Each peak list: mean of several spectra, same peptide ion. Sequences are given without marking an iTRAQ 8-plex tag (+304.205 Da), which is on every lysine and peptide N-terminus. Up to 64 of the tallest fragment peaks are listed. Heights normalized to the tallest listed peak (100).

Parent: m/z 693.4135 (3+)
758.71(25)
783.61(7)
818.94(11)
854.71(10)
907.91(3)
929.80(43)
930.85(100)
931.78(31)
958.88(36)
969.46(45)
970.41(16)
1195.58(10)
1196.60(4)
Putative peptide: EEGGYEIIKK
Chance of being right: 0.90
PTMs: only the fixed ones; Cleavages seen: 3 of 9; Stretches of unproven order: E1-E2, G3-E6
What each peak is: {"y8++": 758.71, "b6": 969.46, "b6 iso1": 970.41, "b8": 1195.58, "b8 iso1": 1196.60}

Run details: The analysed material came from Arabidopsis thaliana. Fragmented by CID. Low-resolution MS/MS; allow 0.5 m/z on fragment masses.